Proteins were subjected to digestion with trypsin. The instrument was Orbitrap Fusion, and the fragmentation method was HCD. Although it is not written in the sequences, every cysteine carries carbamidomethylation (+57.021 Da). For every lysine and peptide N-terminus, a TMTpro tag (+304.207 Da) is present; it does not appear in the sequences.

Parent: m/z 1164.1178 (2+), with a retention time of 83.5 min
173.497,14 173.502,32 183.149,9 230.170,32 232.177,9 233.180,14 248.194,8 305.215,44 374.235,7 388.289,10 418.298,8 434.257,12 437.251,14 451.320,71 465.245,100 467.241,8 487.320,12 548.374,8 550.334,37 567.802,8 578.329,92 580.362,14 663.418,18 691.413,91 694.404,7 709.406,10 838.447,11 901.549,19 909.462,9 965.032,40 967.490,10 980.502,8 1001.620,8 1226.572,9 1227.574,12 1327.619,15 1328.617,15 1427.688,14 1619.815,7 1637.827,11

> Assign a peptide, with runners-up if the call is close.
* CILPLVTSGDEEEEK (0.99)

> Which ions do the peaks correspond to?
451.32 (y(1)) | 580.36 (y(2)) | 709.41 (y(3)) | 838.45 (y(4)) | 967.49 (y(5)) | 1226.57 (y(8)) | 1327.62 (y(9)) | 465.25 (b(1)) | 578.33 (b(2)) | 691.41 (b(3)) | 901.55 (b(5)) | 437.25 (a(1)) | 550.33 (a(2)) | 663.42 (a(3)) | 305.22 (tag ion) | 1227.57 (y(8) M+1) | 1328.62 (y(9) M+1)

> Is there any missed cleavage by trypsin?
No missed cleavages.

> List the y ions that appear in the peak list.
y1, y2, y3, y4, y5, y8 and y9.